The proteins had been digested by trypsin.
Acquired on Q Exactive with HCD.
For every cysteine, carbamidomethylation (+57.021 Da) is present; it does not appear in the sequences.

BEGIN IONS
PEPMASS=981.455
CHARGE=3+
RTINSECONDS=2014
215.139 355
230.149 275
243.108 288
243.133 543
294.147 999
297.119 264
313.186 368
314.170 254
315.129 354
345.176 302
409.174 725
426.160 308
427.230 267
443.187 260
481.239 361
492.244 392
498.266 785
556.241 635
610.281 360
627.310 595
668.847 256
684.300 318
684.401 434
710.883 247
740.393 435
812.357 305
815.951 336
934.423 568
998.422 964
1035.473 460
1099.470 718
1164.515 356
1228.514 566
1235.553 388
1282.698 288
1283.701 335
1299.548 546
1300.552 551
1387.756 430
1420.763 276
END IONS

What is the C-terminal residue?
Lysine [K].

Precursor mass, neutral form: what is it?
The calculation (m/z − 1.00728) × 3 returns 2941.343 Da.

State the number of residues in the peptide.
Residues: 27.

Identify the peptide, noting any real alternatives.
ALQNAELSSGESTLELAETGEQQFDM(ox)K (99%)

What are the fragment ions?
294.147,y2
998.422,y8
498.266,b5
409.174,y3
1099.470,y9
556.241,y4
627.310,b6
934.423,y8-CH4SO
1228.514,y10
1300.552,y11 iso1
1299.548,y11
243.133,int EL
1035.473,y9-CH4SO
740.393,b7
492.244,y4-CH4SO
1235.553,y11-CH4SO
313.186,b3
481.239,b5-NH3
610.281,b6-NH3
1164.515,y10-CH4SO
215.139,int TL
315.129,int NAE
684.300,y5
812.357,y6
345.176,y3-CH4SO
243.108,int QN
230.149,y2-CH4SO
427.230,b4
297.119,int NAE-H2O
443.187,int QNAE
314.170,int AEL

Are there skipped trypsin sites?
Zero missed sites.